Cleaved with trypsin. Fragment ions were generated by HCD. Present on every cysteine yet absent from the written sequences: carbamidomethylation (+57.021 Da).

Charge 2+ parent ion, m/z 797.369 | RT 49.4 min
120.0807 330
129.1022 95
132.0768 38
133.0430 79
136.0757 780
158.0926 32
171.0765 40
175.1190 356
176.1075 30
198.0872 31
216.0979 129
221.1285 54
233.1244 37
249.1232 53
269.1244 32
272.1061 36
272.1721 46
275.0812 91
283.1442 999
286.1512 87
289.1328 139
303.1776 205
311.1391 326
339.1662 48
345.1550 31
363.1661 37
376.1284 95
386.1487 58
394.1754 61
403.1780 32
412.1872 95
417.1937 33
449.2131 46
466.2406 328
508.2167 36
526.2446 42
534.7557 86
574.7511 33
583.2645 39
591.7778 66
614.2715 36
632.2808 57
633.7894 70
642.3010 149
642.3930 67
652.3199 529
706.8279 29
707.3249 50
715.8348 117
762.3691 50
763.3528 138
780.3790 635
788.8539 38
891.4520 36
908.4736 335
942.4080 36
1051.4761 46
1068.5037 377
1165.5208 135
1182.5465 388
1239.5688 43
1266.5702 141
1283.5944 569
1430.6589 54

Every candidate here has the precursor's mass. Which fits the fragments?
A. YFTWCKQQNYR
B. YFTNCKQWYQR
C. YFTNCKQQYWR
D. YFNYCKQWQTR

YFTNCKQWYQR, choice B. The b and y ion matches total 9 for A, 17 for B, 15 for C and 6 for D.

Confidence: high
Matched peaks:
283.1442 a2
136.0757 imm(Y)
780.3790 y5
1283.5944 y9
652.3199 y4
1182.5465 y8
1068.5037 y7
175.1190 y1
908.4736 y6
120.0807 imm(F)
466.2406 y3
311.1391 b2
303.1776 y2
642.3010 y9 2+
1266.5702 y9-NH3
289.1328 internal CK
763.3528 y5-NH3
1165.5208 y8-NH3
216.0979 internal TN
715.8348 y10 2+
412.1872 b3
376.1284 internal TNC
275.0812 internal NC
286.1512 y2-NH3
534.7557 y7 2+
133.0430 imm(C(cam))
633.7894 y9-NH3 2+
591.7778 y8 2+
394.1754 b3-H2O
221.1285 internal FT-CO
1430.6589 y10
249.1232 internal FT
707.3249 y10-NH3 2+
449.2131 y3-NH3
1051.4761 y7-NH3
526.2446 y7-NH3 2+
583.2645 y8-NH3 2+
788.8539 p-NH3 2+
363.1661 internal FTN
942.4080 b7
508.2167 b4-H2O
891.4520 y6-NH3
417.1937 internal CKQ
158.0926 y1-NH3
403.1780 internal NCK
198.0872 internal TN-H2O
345.1550 internal FTN-H2O
706.8279 y10-H2O 2+